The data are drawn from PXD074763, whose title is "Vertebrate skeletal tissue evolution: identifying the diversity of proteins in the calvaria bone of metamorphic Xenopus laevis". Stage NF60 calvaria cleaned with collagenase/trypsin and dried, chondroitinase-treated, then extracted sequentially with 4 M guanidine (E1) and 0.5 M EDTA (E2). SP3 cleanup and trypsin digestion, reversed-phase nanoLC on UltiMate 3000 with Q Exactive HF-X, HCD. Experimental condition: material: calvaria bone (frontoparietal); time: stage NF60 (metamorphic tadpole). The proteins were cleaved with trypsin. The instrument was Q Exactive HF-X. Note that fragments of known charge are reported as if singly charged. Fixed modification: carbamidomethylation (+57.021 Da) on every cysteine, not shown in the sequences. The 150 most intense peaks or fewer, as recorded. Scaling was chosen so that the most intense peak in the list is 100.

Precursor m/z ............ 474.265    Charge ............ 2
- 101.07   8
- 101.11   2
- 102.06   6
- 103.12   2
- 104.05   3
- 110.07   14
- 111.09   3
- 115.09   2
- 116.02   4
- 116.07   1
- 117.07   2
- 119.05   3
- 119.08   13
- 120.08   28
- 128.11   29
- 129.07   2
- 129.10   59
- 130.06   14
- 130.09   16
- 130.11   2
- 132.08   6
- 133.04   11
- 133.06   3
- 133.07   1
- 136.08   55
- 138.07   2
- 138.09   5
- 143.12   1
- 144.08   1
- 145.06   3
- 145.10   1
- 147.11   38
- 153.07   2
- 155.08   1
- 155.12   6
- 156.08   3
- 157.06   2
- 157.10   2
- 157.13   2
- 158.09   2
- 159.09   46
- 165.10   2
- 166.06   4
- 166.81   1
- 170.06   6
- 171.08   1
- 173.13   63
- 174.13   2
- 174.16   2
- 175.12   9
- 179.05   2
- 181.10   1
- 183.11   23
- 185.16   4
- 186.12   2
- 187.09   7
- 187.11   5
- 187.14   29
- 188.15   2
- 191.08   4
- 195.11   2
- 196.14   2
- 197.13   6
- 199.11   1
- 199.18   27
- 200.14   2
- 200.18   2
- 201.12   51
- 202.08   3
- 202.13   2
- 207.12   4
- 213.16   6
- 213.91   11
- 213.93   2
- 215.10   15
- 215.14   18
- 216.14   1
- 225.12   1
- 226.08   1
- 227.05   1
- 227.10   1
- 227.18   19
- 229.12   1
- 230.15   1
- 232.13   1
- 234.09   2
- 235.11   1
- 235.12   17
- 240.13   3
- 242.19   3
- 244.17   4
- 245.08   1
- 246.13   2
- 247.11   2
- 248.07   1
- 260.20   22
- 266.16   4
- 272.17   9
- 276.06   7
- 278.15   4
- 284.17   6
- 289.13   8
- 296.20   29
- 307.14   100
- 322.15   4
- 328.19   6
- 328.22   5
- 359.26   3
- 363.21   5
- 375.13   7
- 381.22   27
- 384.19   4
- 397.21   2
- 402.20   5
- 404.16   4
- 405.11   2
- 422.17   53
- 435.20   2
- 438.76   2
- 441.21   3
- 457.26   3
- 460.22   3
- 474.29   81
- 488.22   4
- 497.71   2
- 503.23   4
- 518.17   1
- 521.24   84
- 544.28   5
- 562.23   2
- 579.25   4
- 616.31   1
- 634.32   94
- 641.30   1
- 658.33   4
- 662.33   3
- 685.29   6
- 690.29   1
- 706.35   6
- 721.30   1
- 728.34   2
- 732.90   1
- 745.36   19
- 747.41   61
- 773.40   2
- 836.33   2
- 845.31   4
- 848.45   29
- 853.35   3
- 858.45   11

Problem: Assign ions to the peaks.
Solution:
147.11: y(1) +K
307.14: y(2) +C
422.17: y(3) +D
521.24: y(4) +V
634.32: y(5) +I
747.41: y(6) +I
848.45: y(7) +T
201.12: b(2) +VT
129.10: y(1)-18
130.09: y(1)-17
289.13: y(2)-18
404.16: y(3)-18
503.23: y(4)-18
616.31: y(5)-18
183.11: b(2)-18
296.20: b(3)-18
173.13: a(2)
185.16: internal-IV-28
187.11: internal-VD-28
187.14: internal-TI-28
197.13: internal-TI-18
199.18: internal-II-28
213.16: internal-IV
215.10: internal-VD
215.14: internal-TI
227.18: internal-II
248.07: internal-DC-28
276.06: internal-DC
328.19: internal-IVD
328.22: internal-TII
375.13: internal-VDC
488.22: internal-IVDC
101.11: immonium K
133.04: immonium C(cam)
130.11: y(1)-18 isotope
174.13: a(2) isotope
188.15: internal-TI-28 isotope
200.18: internal-II-28 isotope
202.13: b(2) isotope
216.14: internal-TI isotope

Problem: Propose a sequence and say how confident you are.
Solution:
1. VTIIVDCK (high)

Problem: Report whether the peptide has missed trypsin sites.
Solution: The peptide contains none.

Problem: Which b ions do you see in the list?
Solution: b2.

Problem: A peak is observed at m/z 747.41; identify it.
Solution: You are looking at y(6) at m/z 747.41, which corresponds to the last 6 residues (IIVDCK), charge 1+.